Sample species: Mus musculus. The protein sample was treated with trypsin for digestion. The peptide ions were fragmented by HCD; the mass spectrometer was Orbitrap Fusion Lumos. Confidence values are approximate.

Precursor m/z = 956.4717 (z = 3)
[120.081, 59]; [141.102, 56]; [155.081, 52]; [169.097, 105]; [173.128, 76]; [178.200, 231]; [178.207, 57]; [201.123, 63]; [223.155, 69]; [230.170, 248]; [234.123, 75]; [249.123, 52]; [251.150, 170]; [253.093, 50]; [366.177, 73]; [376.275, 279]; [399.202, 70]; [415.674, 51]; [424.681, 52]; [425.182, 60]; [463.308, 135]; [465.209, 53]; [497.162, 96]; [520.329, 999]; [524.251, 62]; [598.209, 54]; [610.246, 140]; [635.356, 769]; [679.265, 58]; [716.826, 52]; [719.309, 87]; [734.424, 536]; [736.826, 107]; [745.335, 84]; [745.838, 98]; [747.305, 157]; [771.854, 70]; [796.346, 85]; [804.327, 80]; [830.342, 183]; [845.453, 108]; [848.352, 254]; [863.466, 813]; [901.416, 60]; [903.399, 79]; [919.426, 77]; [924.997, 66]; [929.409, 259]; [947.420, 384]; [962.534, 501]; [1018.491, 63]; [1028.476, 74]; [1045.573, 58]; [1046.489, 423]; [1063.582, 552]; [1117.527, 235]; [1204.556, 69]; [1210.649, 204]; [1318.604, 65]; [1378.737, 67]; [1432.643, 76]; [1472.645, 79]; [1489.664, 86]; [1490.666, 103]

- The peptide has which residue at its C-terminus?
  K (lysine).

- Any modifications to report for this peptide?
  Yes - a TMT 6/10/11-plex tag on K25.

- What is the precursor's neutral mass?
  Multiplying (m/z − 1.00728) by 3 gives a neutral mass of 2866.393 Da.

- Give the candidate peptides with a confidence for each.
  {"LHDEDHTVVASNNGPAFTVEVDGSK[TMT6plex]": "almost certain"}

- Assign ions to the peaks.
  376.28 y(1); 463.31 y(2); 520.33 y(3); 635.36 y(4); 734.42 y(5); 863.47 y(6); 962.53 y(7); 1063.58 y(8); 1210.65 y(9); 1378.74 y(11); 251.15 b(2); 366.18 b(3); 610.25 b(5); 747.31 b(6); 848.35 b(7); 424.68 b(7)^2; 947.42 b(8); 1046.49 b(9); 1117.53 b(10); 1204.56 b(11); 1318.60 b(12); 1432.64 b(13); 716.83 b(13)^2; 1489.66 b(14); 745.34 b(14)^2; 845.45 y(6)-H2O; 1045.57 y(8)-H2O; 830.34 b(7)-H2O; 415.67 b(7)-H2O^2; 929.41 b(8)-H2O; 465.21 b(8)-H2O^2; 1028.48 b(9)-H2O; 1472.65 b(14)-NH3; 736.83 b(14)-NH3^2; 223.16 a(2); 719.31 a(6); 919.43 a(8); 1018.49 a(9); 141.10 internal-PA-CO; 155.08 internal-GP; 169.10 internal-PA; 173.13 internal-TV-CO; 201.12 internal-TV; 249.12 internal-FT; 253.09 internal-HD; 497.16 internal-HDED; 120.08 immonium F; 230.17 tag ion; 745.84 b(14)^2 iso1; 1490.67 b(14) iso1

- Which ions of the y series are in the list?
  y1, y2, y3, y4, y5, y6, y7, y8, y9 and y11.

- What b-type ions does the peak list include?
  b2, b3, b5, b6, b7, b8, b9, b10, b11, b12, b13 and b14.

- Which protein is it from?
  Propionyl-CoA carboxylase alpha chain, mitochondrial (Pcca, Q91ZA3), residues 561 to 585.